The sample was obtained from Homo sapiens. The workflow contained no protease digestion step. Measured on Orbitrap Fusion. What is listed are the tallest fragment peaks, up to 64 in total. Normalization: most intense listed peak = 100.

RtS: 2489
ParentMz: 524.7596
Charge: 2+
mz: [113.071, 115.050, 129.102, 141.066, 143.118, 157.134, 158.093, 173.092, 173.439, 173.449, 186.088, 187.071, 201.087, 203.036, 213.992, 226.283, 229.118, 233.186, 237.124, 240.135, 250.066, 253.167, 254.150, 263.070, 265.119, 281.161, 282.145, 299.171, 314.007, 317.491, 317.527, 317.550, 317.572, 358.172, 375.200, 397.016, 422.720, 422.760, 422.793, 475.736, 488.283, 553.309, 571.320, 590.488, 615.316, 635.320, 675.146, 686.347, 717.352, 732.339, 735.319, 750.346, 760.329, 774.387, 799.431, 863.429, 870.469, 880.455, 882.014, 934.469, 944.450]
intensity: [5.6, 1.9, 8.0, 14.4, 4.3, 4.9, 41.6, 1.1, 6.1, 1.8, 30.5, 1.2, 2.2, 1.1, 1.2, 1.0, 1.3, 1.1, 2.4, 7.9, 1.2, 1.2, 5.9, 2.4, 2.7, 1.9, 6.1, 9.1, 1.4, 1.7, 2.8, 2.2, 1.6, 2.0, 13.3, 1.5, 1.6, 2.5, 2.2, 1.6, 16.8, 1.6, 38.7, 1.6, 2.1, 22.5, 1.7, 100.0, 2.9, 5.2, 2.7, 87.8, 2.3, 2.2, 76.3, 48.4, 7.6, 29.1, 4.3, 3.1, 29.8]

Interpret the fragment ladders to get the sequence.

For precursor m/z 524.7596 and charge 2+: neutral mass 1047.505 Da.

From the C-terminus, the y series, with water plus one proton (19.018) as its origin:
y? 375.200: +356.182 = an unassigned stretch
y? 488.283: +113.083 = L/I
y? 635.320: +147.037 = M(+15.99)
y? 750.346: +115.026 = D
y? 863.429: +113.083 = L/I
y? 934.469: +71.040 = A
Gap between the last y ion and the whole peptide (MH+): 114.04 = N

From a start of one proton (1.007), the b ions read from the N-terminal end:
b2 186.088: +185.081 = a gap that may be A + N, or G + Q (this step gives no order)
b3 299.171: +113.083 = L/I

Putting the steps together: NALDM[+15.9949]L[gap 356.182]. This is not a full sequence. Mass does not tell L from I, so L stands for either.

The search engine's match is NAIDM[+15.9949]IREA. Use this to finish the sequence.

Gap 356.182 -> REA (356.181)
Its calculated mass is 1047.502 Da, and the precursor gives 1047.505.

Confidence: 0.99
Ion assignments: y6-CH4SO 686.347, y6 750.346, y7-CH4SO 799.431, y7 863.429, a2 158.093, y5-CH4SO 571.320, b2 186.088, y5 635.320, y4 488.283, y3 375.200, b3 299.171, y8-CH4SO 870.469, b3-NH3 282.145, y6-H2O 732.339, y8 934.469, int(DM[+15.9949]) 263.070, y2-H2O 201.087, y3-NH3 358.172, b3-H2O 281.161, int(ID) 229.118